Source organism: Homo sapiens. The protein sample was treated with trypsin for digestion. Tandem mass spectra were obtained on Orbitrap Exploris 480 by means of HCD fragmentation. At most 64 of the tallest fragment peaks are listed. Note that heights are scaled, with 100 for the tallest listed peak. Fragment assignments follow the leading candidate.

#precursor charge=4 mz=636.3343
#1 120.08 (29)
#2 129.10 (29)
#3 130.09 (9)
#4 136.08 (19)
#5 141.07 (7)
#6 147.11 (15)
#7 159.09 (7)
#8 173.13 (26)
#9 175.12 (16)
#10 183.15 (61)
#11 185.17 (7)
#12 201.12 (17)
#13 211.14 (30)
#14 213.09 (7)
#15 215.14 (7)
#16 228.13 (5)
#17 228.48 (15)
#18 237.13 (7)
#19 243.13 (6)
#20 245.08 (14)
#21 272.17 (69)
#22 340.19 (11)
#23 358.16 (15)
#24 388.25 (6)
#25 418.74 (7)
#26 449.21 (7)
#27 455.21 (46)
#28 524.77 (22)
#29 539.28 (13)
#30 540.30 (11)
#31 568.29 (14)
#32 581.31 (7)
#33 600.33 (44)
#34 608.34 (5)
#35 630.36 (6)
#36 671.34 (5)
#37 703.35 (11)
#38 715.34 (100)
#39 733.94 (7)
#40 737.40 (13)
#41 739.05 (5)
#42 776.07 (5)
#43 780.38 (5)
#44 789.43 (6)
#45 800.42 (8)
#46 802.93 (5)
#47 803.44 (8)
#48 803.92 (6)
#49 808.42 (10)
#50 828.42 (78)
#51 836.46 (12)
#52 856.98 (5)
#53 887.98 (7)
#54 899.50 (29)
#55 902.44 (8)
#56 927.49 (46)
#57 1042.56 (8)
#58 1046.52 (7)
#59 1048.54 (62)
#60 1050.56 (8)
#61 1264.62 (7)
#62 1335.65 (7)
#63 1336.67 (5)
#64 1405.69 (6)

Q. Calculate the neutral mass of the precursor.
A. 2541.308 Da = 4 × (m/z − 1.00728).

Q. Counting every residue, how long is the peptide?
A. The peptide is 22 residues long.

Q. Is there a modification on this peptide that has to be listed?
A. No, there is none to report.

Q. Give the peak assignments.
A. 147.11 [y1], 388.25 [y3], 600.33 [y5], 737.40 [y6], 836.46 [y7], 418.74 [y7++], 1048.54 [y9], 524.77 [y9++], 581.31 [y10++], 1405.69 [y12], 703.35 [y12++], 808.42 [y14++], 539.28 [y14+++], 715.34 [b6], 828.42 [b7], 927.49 [b8], 129.10 [y1-H2O], 130.09 [y1-NH3], 800.42 [a7], 899.50 [a8], 173.13 [int(VT-CO)], 183.15 [int(PI-CO)], 201.12 [int(VT)], 211.14 [int(PI)], 213.09 [int(PD)], 215.14 [int(IE-CO)], 237.13 [int(VH)], 243.13 [int(IE)], 245.08 [int(ED)], 340.19 [int(PIE)], 358.16 [int(EDL)], 449.21 [int(PDVH)], 455.21 [int(PIED)], 568.29 [int(PIEDI)]

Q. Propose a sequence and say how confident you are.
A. RNVTEDLVPIEDIPDVHPDLQK
Confidence in the match: firm, 99%